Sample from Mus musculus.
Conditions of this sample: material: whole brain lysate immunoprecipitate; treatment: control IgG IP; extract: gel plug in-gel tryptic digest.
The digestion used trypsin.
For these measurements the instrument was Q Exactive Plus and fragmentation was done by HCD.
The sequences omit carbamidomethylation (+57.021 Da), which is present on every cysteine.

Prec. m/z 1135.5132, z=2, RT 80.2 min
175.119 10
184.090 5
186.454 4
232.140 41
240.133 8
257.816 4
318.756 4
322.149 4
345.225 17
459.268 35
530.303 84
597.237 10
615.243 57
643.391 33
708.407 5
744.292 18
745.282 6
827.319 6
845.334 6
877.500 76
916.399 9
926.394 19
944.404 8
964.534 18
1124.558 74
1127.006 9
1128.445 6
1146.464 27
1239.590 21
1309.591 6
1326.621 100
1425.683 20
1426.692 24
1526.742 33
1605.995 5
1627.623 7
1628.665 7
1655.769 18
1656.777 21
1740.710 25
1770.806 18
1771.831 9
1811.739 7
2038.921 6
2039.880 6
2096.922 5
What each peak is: 175.119 -> y1; 232.140 -> y2; 322.149 -> internal SPH; 345.225 -> y3; 459.268 -> y4; 530.303 -> y5; 597.237 -> b5-H2O; 615.243 -> b5; 643.391 -> y6; 744.292 -> b6; 827.319 -> b7-H2O; 845.334 -> b7; 877.500 -> y8; 926.394 -> b8-H2O; 944.404 -> b8; 964.534 -> y9; 1124.558 -> y10; 1127.006 -> precursor-NH3²⁺; 1128.445 -> b10-H2O; 1146.464 -> b10; 1239.590 -> y11; 1309.591 -> y12-NH3; 1326.621 -> y12; 1425.683 -> y13; 1426.692 -> y13 iso1; 1526.742 -> y14; 1627.623 -> b14; 1655.769 -> y15; 1656.777 -> y15 iso1; 1740.710 -> b15; 1770.806 -> y16; 1811.739 -> b16
Best candidate: (-17.03)-QMEKDETVSDCSPHIANIGR
Confidence: confident
Modified residues: cyclisation to pyroglutamate on the N-terminus | Calculated mass: 2269.0103 Da | Mass error: +0.7 ppm | Share of listed intensity explained: 91% | Bonds covered: 15 of 19 | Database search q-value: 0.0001 | From protein: F-actin-capping protein subunit beta (Capzb, P47757) | Observed mass: 2269.012 Da | Order not shown by the fragments: Q1-K4, P13-H14